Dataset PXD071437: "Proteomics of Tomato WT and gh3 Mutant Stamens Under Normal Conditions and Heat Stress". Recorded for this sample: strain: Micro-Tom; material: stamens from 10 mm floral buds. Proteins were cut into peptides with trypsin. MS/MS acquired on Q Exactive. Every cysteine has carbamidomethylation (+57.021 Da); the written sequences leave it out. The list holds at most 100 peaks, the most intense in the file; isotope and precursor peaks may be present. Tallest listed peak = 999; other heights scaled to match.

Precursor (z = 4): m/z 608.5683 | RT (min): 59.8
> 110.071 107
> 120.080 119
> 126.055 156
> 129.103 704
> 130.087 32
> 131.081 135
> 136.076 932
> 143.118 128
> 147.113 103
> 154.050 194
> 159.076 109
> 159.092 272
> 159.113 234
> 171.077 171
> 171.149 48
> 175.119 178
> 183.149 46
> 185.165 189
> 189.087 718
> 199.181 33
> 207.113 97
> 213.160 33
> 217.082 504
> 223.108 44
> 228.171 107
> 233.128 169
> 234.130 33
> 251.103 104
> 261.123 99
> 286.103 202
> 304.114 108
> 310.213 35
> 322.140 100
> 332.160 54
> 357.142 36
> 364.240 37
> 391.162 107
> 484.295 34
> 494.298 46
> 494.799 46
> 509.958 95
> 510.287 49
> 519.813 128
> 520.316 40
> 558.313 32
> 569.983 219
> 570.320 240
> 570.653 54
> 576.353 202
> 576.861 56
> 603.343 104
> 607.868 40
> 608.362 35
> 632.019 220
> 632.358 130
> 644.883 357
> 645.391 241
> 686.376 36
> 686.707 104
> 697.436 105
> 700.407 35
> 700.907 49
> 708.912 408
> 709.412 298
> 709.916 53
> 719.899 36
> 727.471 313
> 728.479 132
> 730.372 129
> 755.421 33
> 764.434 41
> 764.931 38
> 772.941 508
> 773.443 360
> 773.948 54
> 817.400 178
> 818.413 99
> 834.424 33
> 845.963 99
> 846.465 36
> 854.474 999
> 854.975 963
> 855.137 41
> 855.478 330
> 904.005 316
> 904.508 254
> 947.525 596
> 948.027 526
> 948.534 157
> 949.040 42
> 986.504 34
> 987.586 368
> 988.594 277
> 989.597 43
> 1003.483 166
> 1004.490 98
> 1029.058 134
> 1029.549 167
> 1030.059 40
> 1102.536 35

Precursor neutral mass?
2430.244 Da = 4 × (m/z − 1.00728).

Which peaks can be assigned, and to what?
y1 = 175.119, y6 = 697.436, y8(2+) = 484.295, y9(2+) = 519.813, y10(2+) = 576.353, y11(2+) = 644.883, y12(2+) = 708.912, y13(2+) = 772.941, y14(2+) = 854.474, y14(3+) = 569.983, y15(2+) = 904.005, y16(2+) = 947.525, y16(3+) = 632.019, y17(2+) = 1029.058, y17(3+) = 686.376, b2 = 217.082, b3 = 304.114, y12-NH3(2+) = 700.407, y13-NH3(2+) = 764.434, y14-NH3(2+) = 845.963, b3-H2O = 286.103, b4-H2O = 357.142, a2 = 189.087, int(SA-CO) = 131.081, int(SA) = 159.076, int(VL-CO) = 185.165, int(VL) = 213.160, int(YS-CO) = 223.108, int(YS) = 251.103, int(SAY) = 322.140, imm. H = 110.071, imm. Y = 136.076, y9(2+) isotope = 520.316, y14(3+) isotope = 570.320, y14(3+) 2nd isotope = 570.653, y10(2+) isotope = 576.861, y16(3+) isotope = 632.358, y11(2+) isotope = 645.391, y12-NH3(2+) isotope = 700.907, y12(2+) isotope = 709.412, y12(2+) 2nd isotope = 709.916, y13-NH3(2+) isotope = 764.931, y13(2+) isotope = 773.443, y13(2+) 2nd isotope = 773.948, y14-NH3(2+) isotope = 846.465, y14(2+) isotope = 854.975, y14(2+) 2nd isotope = 855.478, y15(2+) isotope = 904.508, y16(2+) isotope = 948.027, y16(2+) 2nd isotope = 948.534, y16(2+) 3rd isotope = 949.040

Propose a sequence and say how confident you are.
SESAYSVYQQHLANRPVNVLR
Match confidence: very strong, 99%

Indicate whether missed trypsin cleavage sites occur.
The peptide contains none.

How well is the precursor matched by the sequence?
Calculated m/z: 608.5674; error: +1.5 ppm.

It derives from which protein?
glutamate synthase (ferredoxin) (LOC101246028, A0A3Q7FLA3), residues 917 to 937.

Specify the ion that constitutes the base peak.
Ion: y14(2+). m/z: 854.474. Corresponds to the last 14 residues (YQQHLANRPVNVLR), charge 2+.